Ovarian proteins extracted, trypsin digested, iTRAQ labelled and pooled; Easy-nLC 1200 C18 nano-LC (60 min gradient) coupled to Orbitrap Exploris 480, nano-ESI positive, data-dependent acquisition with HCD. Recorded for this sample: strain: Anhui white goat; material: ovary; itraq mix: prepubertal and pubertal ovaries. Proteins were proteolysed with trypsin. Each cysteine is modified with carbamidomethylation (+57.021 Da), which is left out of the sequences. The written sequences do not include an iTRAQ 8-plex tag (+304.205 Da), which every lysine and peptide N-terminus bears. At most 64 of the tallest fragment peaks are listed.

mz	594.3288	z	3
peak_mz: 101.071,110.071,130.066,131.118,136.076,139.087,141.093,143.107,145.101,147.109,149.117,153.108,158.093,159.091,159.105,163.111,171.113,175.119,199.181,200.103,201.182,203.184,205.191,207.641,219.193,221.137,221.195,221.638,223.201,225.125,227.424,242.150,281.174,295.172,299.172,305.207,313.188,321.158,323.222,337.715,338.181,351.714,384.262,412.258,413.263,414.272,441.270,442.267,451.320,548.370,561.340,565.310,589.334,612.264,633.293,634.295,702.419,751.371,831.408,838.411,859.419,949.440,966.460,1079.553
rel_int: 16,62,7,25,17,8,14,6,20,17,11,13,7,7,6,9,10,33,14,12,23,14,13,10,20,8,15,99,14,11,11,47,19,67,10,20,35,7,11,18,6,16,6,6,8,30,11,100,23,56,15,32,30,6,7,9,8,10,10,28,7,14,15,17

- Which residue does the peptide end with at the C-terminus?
  Arginine (R)

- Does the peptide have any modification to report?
  No, nothing to report.

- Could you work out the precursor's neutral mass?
  1779.965 Da, from (m/z − 1.00728) × 3.

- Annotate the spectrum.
  175.119 = y1+ | 338.181 = y2+ | 565.310 = y4+ | 751.371 = y6+ | 838.411 = y7+ | 966.460 = y8+ | 1079.553 = y9+ | 442.267 = b1+ | 221.638 = b1++ | 589.334 = b2+ | 295.172 = b2++ | 702.419 = b3+ | 351.714 = b3++ | 158.093 = y1-NH3+ | 321.158 = y2-NH3+ | 949.440 = y8-NH3+ | 414.272 = a1+ | 561.340 = a2+ | 242.150 = int IQ | 101.071 = immonium Q | 110.071 = immonium H | 136.076 = immonium Y

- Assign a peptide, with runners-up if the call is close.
  HFIIQSADNLYR, probability 90%

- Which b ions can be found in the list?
  b1, b2 and b3.

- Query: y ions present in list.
  y1, y2, y4, y6, y7, y8 and y9.

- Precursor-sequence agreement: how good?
  The error is +4.0 ppm, given a calculated m/z of 594.3264.

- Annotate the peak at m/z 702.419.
  At m/z 702.419 the ion is b3+, which denotes the first 3 residues (HFI), charge 1+.